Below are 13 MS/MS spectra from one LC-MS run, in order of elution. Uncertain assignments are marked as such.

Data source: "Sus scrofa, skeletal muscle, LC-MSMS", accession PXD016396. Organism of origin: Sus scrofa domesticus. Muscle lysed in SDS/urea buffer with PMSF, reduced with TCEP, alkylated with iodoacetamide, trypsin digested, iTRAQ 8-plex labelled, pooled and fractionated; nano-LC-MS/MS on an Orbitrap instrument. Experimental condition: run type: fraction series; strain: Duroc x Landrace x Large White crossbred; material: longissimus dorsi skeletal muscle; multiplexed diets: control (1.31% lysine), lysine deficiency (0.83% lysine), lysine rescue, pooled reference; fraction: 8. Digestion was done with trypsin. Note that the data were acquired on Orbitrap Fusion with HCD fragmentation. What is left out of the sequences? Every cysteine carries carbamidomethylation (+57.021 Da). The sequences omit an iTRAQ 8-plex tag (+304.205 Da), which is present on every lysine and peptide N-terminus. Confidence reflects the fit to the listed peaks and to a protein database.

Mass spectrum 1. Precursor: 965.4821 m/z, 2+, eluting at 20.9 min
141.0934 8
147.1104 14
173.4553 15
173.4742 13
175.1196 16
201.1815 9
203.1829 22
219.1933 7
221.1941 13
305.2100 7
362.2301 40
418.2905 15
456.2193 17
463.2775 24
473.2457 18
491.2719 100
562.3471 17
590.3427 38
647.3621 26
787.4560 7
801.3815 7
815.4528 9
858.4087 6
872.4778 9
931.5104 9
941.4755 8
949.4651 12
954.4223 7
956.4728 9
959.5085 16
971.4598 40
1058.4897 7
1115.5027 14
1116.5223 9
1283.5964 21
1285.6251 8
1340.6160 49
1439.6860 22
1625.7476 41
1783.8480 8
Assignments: 175.12 (y1 +R), 473.25 (y4 +P(+15.99)GQ), 801.38 (y8), 858.41 (y9 +G), 971.46 (y10 +P(+15.99)), 1058.49 (y11 +S), 1115.50 (y12 +G), 1283.60 (y14 +PA), 1340.62 (y15 +G), 1439.69 (y16 +V), 362.23 (b1 +G), 491.27 (b2 +E), 590.34 (b3 +V), 647.36 (b4 +G), 815.45 (b6 +PA), 872.48 (b7 +G), 959.51 (b8 +S), 456.22 (y4-NH3), 954.42 (y10-NH3), 463.28 (a2), 562.35 (a3), 787.46 (a6), 931.51 (a8), 956.47 (parent-H2O++), 305.21 (tag ion)
Shortlist:
  GEVGPAGSP(+15.99)GPSGSP(+15.99)GQR - 75%

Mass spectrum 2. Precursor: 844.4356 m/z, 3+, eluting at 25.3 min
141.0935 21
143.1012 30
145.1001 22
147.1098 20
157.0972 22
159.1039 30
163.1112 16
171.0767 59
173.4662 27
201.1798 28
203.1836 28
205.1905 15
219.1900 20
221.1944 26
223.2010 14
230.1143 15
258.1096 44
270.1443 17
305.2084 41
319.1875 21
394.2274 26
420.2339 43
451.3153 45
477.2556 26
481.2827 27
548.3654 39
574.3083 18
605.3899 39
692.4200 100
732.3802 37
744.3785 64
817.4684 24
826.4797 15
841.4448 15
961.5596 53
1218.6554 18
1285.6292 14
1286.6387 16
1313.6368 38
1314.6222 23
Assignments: 451.32 (y1 +K), 548.37 (y2 +P), 605.39 (y3 +G), 692.42 (y4 +S), 961.56 (y7 +P(+15.99)GV), 481.28 (y7++), 1218.66 (y10 +P(+15.99)GS), 420.23 (b1 +D), 477.26 (b2 +G), 574.31 (b3 +P), 744.38 (b5 +P(+15.99)G), 841.44 (b6 +P), 1313.64 (b12), 1285.63 (a12), 157.10 (internal GV), 171.08 (internal P(+15.99)G), 270.14 (internal P(+15.99)GV), 305.21 (tag ion), 1286.64 (a12 isotope)
Shortlist:
  DGPP(+15.99)GPP(+15.99)GSSGAP(+15.99)GSP(+15.99)GVSGPK - 70%

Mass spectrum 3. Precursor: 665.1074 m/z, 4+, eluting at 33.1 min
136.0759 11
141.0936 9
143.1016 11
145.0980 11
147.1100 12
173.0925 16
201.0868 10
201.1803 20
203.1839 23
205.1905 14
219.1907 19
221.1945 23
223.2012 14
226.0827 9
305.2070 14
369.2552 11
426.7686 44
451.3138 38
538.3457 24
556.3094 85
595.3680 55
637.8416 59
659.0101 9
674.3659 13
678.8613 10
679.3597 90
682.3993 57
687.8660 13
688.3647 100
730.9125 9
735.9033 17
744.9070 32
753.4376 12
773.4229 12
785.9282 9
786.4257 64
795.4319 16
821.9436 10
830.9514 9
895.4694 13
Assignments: 451.31 (y1 +K), 538.35 (y2 +S), 595.37 (y3 +G), 682.40 (y4 +S), 753.44 (y5 +A), 369.26 (b1++ +K), 426.77 (b2++ +D), 556.31 (b5++ +SGD), 637.84 (b6++ +Y), 688.36 (b7++ +T), 744.91 (b8++ +I), 795.43 (b9++ +T), 830.95 (b10++ +A), 895.47 (b11++ +E), 679.36 (b7-H2O++), 735.90 (b8-H2O++), 786.43 (b9-H2O++), 821.94 (b10-H2O++), 145.10 (internal TA-CO), 173.09 (internal TA), 201.09 (internal AE), 136.08 (immonium Y)
Shortlist:
  KDSGDYTITAENASGSK with an M+1 precursor - 95%
Chemical formula: C92[13C]21H186N29[15N]3O40
Cleavages seen: 14 of 16
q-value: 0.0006

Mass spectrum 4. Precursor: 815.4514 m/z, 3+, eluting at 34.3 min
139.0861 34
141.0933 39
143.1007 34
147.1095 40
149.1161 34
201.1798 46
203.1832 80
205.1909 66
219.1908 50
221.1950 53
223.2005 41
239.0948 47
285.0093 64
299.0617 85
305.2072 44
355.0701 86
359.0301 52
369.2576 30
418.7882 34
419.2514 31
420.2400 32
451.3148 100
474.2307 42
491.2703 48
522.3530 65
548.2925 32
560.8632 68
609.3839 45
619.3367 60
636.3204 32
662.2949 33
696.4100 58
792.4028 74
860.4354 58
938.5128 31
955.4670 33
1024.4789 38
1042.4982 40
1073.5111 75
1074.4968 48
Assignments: 451.31 (y1 +K), 522.35 (y2 +A), 369.26 (b1++ +K), 418.79 (b2++ +V), 560.86 (b5++ +LGN), 609.38 (b6++ +P), 305.21 (tag ion)
Shortlist:
  KVLGNPSNEEMN(+0.98)AK - 50%
  KVLGNPSN(+0.98)EEMNAK - 15%

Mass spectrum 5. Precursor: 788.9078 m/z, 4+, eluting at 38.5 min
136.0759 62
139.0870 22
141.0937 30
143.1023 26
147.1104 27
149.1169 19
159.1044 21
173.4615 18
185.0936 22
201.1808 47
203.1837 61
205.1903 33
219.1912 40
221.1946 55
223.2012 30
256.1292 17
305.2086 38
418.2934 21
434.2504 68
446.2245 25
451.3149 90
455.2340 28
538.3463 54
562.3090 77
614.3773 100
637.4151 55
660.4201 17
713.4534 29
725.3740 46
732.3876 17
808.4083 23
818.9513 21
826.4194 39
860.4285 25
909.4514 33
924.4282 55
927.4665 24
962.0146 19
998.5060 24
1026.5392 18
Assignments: 451.31 (y1 +K), 614.38 (y2 +Y), 713.45 (y3 +V), 818.95 (y11++), 962.01 (y14++ +GTQ), 1026.54 (y15++ +E), 434.25 (b1 +E), 562.31 (b2 +Q), 725.37 (b3 +Y), 826.42 (b4 +T), 927.47 (b5 +T), 998.51 (b6 +A), 808.41 (b4-H2O), 909.45 (b5-H2O), 136.08 (immonium Y), 305.21 (tag ion)
Shortlist:
  EQYTTATEGTQVERPENQAVYK with an M+2 precursor - 99%
Chemical formula: C122[13C]14H216N36[15N]2O47
Cleavages seen: 12 of 21
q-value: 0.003

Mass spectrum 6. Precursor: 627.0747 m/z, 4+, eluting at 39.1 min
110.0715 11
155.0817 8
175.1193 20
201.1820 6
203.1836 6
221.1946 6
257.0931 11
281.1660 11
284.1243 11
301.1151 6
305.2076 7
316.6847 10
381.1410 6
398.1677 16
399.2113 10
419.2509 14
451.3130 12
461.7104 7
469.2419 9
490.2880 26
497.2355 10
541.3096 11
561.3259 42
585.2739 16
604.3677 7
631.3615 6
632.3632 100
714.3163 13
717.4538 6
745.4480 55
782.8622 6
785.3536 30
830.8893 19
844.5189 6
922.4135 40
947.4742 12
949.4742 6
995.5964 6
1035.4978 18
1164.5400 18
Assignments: 175.12 (y1 +R), 399.21 (y3 +SH), 585.27 (y5 +GE), 714.32 (y6 +E), 785.35 (y7 +A), 922.41 (y8 +H), 461.71 (y8++), 1035.50 (y9 +I), 1164.54 (y10 +E), 830.89 (y15++), 419.25 (b1 +N), 490.29 (b2 +A), 561.33 (b3 +A), 632.36 (b4 +A), 745.45 (b5 +L), 844.52 (b6 +V), 604.37 (a4), 717.45 (a5), 155.08 (internal PG), 284.12 (internal PGE), 301.12 (internal GEN), 398.17 (internal PGEN), 497.24 (internal PGENV), 110.07 (immonium H)
Shortlist:
  NAAALVPGENVEIHAEGESHR with an M+1 precursor - 99%
Chemical formula: C99[13C]7H170N33[15N]O36
Cleavages seen: 14 of 20
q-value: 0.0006

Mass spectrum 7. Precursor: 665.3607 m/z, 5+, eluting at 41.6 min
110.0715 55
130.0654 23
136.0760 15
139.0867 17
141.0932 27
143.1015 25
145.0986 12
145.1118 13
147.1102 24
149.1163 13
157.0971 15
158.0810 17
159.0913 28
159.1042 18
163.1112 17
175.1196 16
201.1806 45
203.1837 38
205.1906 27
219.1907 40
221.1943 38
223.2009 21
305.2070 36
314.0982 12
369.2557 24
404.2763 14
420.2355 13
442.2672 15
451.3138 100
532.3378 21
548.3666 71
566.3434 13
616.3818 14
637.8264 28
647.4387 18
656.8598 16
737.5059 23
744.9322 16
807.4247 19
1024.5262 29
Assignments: 451.31 (y1 +K), 566.34 (y2 +D), 637.83 (y9++), 737.51 (b1 +K), 369.26 (b1++), 532.34 (b5++), 616.38 (b7++ +PA), 744.93 (b9++ +QE), 159.09 (immonium W)
Shortlist:
  KPGTAPAQEWSVGEPPAGEEQDK with an M+2 precursor - 80%

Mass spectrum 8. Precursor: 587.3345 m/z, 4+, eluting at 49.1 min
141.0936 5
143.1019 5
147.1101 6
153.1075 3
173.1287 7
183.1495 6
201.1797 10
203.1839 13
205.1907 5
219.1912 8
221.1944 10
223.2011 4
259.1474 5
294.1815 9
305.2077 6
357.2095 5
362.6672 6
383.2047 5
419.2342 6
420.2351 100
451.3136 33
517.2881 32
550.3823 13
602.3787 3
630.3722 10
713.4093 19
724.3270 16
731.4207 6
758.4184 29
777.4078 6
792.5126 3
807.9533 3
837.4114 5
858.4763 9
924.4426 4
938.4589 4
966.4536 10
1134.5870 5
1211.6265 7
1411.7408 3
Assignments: 451.31 (y1 +K), 550.38 (y2 +V), 792.51 (y4 +LE), 758.42 (y10++), 807.95 (y11++ +V), 858.48 (y12++ +T), 420.24 (b1 +D), 517.29 (b2 +P), 630.37 (b3 +I), 731.42 (b4 +T), 777.41 (b11++), 713.41 (b4-H2O), 602.38 (a3), 383.20 (internal PER), 724.33 (internal PERPED)
Shortlist:
  DPITVPERPEDLEVK with an M+1 precursor - 99%
Chemical formula: C90[13C]14H173N25[15N]2O33
Cleavages seen: 8 of 14
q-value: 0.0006

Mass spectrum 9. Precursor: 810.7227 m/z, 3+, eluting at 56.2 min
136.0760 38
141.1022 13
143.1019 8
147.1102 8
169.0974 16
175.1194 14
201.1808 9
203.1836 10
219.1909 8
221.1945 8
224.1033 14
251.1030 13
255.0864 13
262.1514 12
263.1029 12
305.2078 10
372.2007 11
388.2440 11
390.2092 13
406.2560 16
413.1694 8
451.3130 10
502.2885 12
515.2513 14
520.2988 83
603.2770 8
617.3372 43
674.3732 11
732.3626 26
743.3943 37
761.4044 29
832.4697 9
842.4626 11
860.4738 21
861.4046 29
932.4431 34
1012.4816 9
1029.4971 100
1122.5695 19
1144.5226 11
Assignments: 175.12 (y1 +R), 262.15 (y2 +S), 390.21 (y3 +Q), 617.34 (y5 +NI), 732.36 (y6 +D), 861.40 (y7 +E), 932.44 (y8 +A), 1029.50 (y9 +P), 515.25 (y9++), 1144.52 (y10 +D), 406.26 (b1 +T), 520.30 (b2 +N), 674.37 (b4 +PG), 761.40 (b5 +S), 860.47 (b6 +V), 1122.57 (b8 +FD), 372.20 (y3-H2O), 1012.48 (y9-NH3), 502.29 (b2-H2O), 743.39 (b5-H2O), 842.46 (b6-H2O), 141.10 (internal PA-CO), 169.10 (internal PA), 263.10 (internal FD), 413.17 (internal DPAE), 603.28 (internal PGSVFD), 136.08 (immonium Y)
Shortlist:
  TNPGSVFDYDPAEDNIQSR with an M+1 precursor - 99%
Chemical formula: C97[13C]7H157N28[15N]O38
Cleavages seen: 15 of 18
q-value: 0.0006

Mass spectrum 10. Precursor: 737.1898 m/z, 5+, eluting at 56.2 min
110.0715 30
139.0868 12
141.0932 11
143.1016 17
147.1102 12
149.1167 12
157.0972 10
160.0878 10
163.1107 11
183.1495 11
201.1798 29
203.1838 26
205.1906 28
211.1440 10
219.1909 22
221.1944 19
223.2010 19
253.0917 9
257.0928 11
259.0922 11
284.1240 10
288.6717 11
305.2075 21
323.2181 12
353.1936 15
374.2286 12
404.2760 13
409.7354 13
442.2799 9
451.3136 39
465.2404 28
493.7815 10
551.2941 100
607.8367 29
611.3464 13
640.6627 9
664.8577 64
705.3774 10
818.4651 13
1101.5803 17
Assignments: 451.31 (y1 +K), 611.35 (y2 +C), 288.67 (b2++ +RD), 705.38 (b3 +E), 353.19 (b3++), 818.47 (b4 +L), 409.74 (b4++), 493.78 (b6++ +PA), 1101.58 (b7 +D), 551.29 (b7++), 607.84 (b8++ +L), 664.86 (b9++ +N), 640.66 (b14+++), 183.15 (internal LP-CO), 211.14 (internal LP), 253.09 (internal HD), 284.12 (internal PAD), 110.07 (immonium H)
Shortlist:
  RDELPADLNPLEHDFVEDKEVCK with an M+1 precursor - 90%
Chemical formula: C140[13C]21H258N41[15N]3O51S
Cleavages seen: 10 of 22
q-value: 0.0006

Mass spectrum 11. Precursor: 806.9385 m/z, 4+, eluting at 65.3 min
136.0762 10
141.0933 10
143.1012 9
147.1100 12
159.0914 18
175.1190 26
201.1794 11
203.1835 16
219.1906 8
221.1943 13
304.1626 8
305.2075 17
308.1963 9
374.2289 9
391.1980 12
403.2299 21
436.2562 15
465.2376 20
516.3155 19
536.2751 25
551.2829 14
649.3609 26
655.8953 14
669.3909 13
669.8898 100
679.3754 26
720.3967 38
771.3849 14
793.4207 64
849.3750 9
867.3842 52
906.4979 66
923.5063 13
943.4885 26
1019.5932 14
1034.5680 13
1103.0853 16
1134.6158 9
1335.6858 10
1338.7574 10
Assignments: 175.12 (y1 +R), 304.16 (y2 +E), 403.23 (y3 +V), 516.32 (y4 +I), 679.38 (y5 +Y), 793.42 (y6 +N), 1019.59 (y8 +II), 1134.62 (y9 +D), 1335.69 (y12 +GGS), 943.49 (y17++), 465.24 (b1 +C), 536.28 (b2 +A), 649.36 (b3 +L), 720.40 (b4 +A), 906.50 (b5 +W), 1338.76 (b6 +K), 669.89 (b6++), 1103.09 (b15++), 308.20 (internal PPL), 391.20 (internal INY), 436.26 (internal PPLQ), 551.28 (internal PPLQD), 136.08 (immonium Y), 159.09 (immonium W)
Shortlist:
  CALAWKPPLQDGGSDIINYIVER with an M+1 precursor - 99%
Chemical formula: C131[13C]14H231N37[15N]2O41S
Cleavages seen: 15 of 22
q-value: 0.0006

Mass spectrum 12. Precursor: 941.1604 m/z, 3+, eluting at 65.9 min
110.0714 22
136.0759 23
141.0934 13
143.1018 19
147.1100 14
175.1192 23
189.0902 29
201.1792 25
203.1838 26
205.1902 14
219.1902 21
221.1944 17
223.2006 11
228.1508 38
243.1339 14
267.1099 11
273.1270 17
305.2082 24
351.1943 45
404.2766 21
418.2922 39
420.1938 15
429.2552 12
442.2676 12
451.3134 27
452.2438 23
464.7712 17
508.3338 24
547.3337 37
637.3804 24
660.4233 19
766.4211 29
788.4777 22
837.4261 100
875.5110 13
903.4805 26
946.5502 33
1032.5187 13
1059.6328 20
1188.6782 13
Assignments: 451.31 (y1 +K), 508.33 (y2 +G), 637.38 (y3 +E), 766.42 (y4 +E), 903.48 (y5 +H), 452.24 (y5++), 1032.52 (y6 +E), 418.29 (b1 +L), 547.33 (b2 +E), 660.42 (b3 +L), 788.48 (b4 +Q), 875.51 (b5 +S), 946.55 (b6 +A), 1059.63 (b7 +L), 1188.68 (b8 +E), 243.13 (internal EL), 267.11 (internal EH), 110.07 (immonium H)
Shortlist:
  LELQSALEEAEASLEHEEGK with an M+1 precursor - 99%
Chemical formula: C107[13C]14H198N30[15N]2O44
Cleavages seen: 14 of 19
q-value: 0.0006

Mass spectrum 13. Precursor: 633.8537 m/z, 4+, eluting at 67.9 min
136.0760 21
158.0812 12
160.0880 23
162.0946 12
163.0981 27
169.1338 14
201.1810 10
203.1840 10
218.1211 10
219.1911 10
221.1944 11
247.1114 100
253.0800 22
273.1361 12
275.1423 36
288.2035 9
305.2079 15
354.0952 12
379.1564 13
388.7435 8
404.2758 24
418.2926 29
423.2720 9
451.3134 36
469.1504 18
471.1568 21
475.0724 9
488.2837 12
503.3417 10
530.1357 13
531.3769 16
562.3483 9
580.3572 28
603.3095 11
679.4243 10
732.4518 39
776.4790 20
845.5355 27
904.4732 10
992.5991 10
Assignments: 451.31 (y1 +K), 580.36 (y2 +E), 679.42 (y3 +V), 776.48 (y4 +P), 388.74 (y4++), 418.29 (b1 +L), 531.38 (b2 +L), 732.45 (b4 +SN), 845.54 (b5 +L), 992.60 (b6 +F), 562.35 (y2-H2O), 136.08 (immonium Y), 305.21 (tag ion)
Shortlist:
  LLSNLFANYAGADTPVEK with an M+1 precursor - 95%
Chemical formula: C101[13C]14H183N27[15N]2O34
Cleavages seen: 9 of 17
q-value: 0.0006